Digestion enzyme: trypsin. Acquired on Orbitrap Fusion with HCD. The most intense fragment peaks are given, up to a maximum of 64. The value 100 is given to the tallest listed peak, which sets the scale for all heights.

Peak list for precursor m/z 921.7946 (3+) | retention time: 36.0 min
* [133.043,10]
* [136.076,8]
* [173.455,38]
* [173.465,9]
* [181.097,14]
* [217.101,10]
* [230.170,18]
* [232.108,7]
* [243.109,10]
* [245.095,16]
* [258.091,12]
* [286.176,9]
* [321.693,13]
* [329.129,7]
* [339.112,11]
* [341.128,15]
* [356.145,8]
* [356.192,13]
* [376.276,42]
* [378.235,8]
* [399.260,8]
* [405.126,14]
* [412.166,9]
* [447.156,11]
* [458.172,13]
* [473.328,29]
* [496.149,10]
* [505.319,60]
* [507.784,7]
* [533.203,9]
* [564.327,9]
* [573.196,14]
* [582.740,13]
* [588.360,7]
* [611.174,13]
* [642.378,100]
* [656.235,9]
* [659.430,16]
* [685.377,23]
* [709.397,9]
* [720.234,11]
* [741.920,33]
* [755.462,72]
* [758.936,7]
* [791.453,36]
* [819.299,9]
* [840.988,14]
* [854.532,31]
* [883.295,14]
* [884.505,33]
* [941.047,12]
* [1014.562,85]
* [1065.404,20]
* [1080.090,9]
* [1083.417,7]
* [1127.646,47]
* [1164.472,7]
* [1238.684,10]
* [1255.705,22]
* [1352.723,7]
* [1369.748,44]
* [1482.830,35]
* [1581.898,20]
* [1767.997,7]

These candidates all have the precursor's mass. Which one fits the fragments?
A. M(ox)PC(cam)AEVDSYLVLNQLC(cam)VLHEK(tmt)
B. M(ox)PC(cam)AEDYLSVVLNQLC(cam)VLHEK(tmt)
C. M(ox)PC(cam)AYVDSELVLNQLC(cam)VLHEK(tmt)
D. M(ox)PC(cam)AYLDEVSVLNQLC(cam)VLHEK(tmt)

Answer: B (M(ox)PC(cam)AEDYLSVVLNQLC(cam)VLHEK(tmt)). Ion types: b and y; matched: 22 for A, 28 for B, 20 for C and 22 for D.

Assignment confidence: 0.95
Peak assignments:
133.043: immonium C(cam)
136.076: immonium Y
181.097: b2-CH4SO
217.101: a2
230.170: tag ion
243.109: internal-NQ
245.095: b2
258.091: internal-PC(cam)
286.176: internal-SVV
321.693: y3 2+
329.129: internal-PC(cam)A
341.128: b3-CH4SO
356.192: internal-LNQ
376.276: y1
378.235: y4 2+
399.260: internal-LSVV
405.126: b3
412.166: b4-CH4SO
458.172: internal-PC(cam)AE
505.319: y2
507.784: y6 2+
564.327: y7 2+
573.196: internal-PC(cam)AED
642.378: y3
656.235: b6-CH4SO
685.377: y9 2+
720.234: b6
741.920: y10 2+
755.462: y4
791.453: y11 2+
819.299: b7-CH4SO
840.988: y12 2+
854.532: y5
883.295: b7
884.505: y13 2+
941.047: y14 2+
1014.562: y6
1065.404: b9-H2O
1080.090: y16 2+
1083.417: b9
1127.646: y7
1164.472: b10-H2O
1238.684: y8-NH3
1255.705: y8
1352.723: y9-NH3
1369.748: y9
1482.830: y10
1581.898: y11
1767.997: y13